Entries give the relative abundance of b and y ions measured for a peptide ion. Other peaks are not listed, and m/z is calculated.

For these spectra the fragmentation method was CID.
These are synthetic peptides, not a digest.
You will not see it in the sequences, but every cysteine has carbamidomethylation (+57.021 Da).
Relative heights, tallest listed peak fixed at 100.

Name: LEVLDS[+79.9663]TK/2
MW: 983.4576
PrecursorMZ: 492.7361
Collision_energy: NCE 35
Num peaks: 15
147.11 2 y1+
243.13 63 b2+
248.16 1 y2+
322.14 3 y5++
342.20 16 b3+
371.67 4 y6++
415.16 7 y3+
436.19 3 y7++
455.29 7 b4+
530.19 12 y4+
570.31 5 b5+
643.27 33 y5+
742.34 100 y6+
838.36 2 b7+
871.38 4 y7+

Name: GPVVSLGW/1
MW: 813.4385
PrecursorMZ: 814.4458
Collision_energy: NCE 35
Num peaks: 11
254.15 5 b3+
262.12 13 y2+
353.22 14 b4+
375.20 3 y3+
440.25 33 b5+
462.23 26 y4+
553.33 100 b6+
561.30 29 y5+
610.36 89 b7+
660.37 2 y6+
757.42 1 y7+

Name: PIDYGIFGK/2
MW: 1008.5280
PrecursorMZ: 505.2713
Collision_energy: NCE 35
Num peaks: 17
204.13 2 y2+
211.14 12 b2+
261.16 2 y5++
326.17 12 b3+
342.69 1 y6++
351.20 9 y3+
456.74 3 y8++
464.29 2 y4+
489.23 7 b4+
521.31 9 y5+
546.26 1 b5+
659.34 5 b6+
684.37 19 y6+
799.40 100 y7+
806.41 3 b7+
863.43 2 b8+
912.48 15 y8+

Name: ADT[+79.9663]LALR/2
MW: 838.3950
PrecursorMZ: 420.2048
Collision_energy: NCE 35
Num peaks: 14
175.12 15 y1+
187.07 17 b2+
236.67 6 y4++
288.20 35 y2+
327.17 6 y5++
359.24 100 y3+
368.09 18 b3+
384.69 11 y6++
472.32 34 y4+
481.17 6 b4+
552.21 7 b5+
653.34 20 y5+
665.29 1 b6+
768.37 3 y6+

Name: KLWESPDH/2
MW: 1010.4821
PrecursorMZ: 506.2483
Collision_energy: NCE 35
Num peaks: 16
156.08 21 y1+
242.19 14 b2+
271.10 6 y2+
368.16 20 y3+
371.20 1 b6++
385.66 3 y6++
428.27 75 b3+
442.20 4 y7++
455.19 42 y4+
557.31 13 b4+
584.23 19 y5+
644.34 8 b5+
741.39 2 b6+
770.31 100 y6+
856.42 51 b7+
883.39 60 y7+

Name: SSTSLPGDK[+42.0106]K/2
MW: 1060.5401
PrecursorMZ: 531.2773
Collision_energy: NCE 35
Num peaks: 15
293.66 1 y5++
317.22 7 y2+
350.21 1 y6++
363.15 2 b4+
444.25 9 y8++
458.22 27 b9++
476.24 25 b5+
487.76 1 y9++
489.27 3 y4+
586.32 100 y5+
699.40 8 y6+
745.34 4 b8+
786.44 13 y7+
887.48 3 y8+
915.44 2 b9+

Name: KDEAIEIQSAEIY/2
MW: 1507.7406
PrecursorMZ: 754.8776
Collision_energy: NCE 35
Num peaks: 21
295.17 8 y2+
373.17 3 b3+
424.21 2 y3+
444.21 3 b4+
495.24 2 y4+
543.28 4 b10++
557.29 38 b5+
582.28 8 y5+
607.80 72 b11++
664.34 100 b12++
686.34 19 b6+
710.34 23 y6+
799.42 34 b7+
823.42 11 y7+
927.48 25 b8+
952.46 21 y8+
1014.51 4 b9+
1065.55 3 y9+
1085.55 13 b10+
1214.59 54 b11+
1327.67 4 b12+

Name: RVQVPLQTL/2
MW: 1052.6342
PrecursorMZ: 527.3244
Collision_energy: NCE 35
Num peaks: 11
233.15 28 y2+
361.21 4 y3+
384.24 7 b3+
411.25 4 b7++
461.78 100 b8++
483.30 76 b4+
571.34 70 y5+
670.41 7 y6+
693.44 9 b6+
821.50 50 b7+
922.55 6 b8+

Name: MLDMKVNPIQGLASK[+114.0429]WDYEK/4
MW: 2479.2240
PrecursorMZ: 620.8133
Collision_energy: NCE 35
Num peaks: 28
245.13 3 b2+
439.22 2 y3+
465.23 5 b8++
491.20 1 b4+
521.77 2 b9++
535.25 1 y7++
550.28 4 y13+++
554.25 2 y4+
570.77 3 y8++
585.80 1 b10++
588.30 2 y14+++
655.82 3 y10++
664.02 2 y16+++
670.86 1 b12++
681.34 1 b17+++
706.38 1 b13++
707.70 4 y17+++
719.85 5 y11++
740.33 8 y5+
746.04 100 y18+++
749.89 1 b14++
778.71 1 b19+++
824.92 2 y13++
832.41 2 b7+
931.48 2 y15++
982.46 3 y6+
1069.49 1 y7+
1140.53 1 y8+

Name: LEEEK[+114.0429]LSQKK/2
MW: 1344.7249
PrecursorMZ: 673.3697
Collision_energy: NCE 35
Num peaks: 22
243.13 18 b2+
275.21 11 y2+
372.18 10 b3+
403.27 5 y3+
423.26 8 y6++
472.24 5 b7++
487.79 12 y7++
490.30 53 y4+
501.22 12 b4+
552.31 100 y8++
600.32 2 b9++
603.38 42 y5+
616.83 51 y9++
743.36 18 b5+
845.52 38 y6+
856.44 35 b6+
943.47 12 b7+
974.56 27 y7+
1071.53 20 b8+
1103.61 29 y8+
1199.63 20 b9+
1232.65 3 y9+